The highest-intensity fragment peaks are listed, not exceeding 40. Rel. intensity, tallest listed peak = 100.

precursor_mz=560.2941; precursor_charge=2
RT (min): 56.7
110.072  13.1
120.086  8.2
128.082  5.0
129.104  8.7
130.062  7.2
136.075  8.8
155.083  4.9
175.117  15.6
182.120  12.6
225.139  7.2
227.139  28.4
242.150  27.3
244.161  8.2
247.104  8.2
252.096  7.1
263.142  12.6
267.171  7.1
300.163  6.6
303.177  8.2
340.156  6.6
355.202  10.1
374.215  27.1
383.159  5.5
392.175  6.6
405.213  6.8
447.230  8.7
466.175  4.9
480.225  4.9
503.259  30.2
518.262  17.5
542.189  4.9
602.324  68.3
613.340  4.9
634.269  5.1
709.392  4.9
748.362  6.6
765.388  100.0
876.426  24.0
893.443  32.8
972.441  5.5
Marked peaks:
175.117 y1 +R
303.177 y2 +Q
374.215 y3 +A
503.259 y4 +E
602.324 y5 +V
765.388 y6 +Y
893.443 y7 +Q
447.230 y7++
227.139 b2 +(+42.01)-AL
355.202 b3 +Q
518.262 b4 +Y
748.362 y6-NH3
876.426 y7-NH3
242.150 int LQ
405.213 int LQY
136.075 immonium Y
Possible peptides:
- (+42.01)-ALQYVEAQR - 99%
Molecular formula: C49H78N14O16 | Explained intensity: 71% | Bonds covered: 7 of 8 | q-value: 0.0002 | Residues whose order the peaks leave open: A1-L2

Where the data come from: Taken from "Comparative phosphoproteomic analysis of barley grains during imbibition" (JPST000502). Digestion: trypsin. Data were collected on TripleTOF 5600.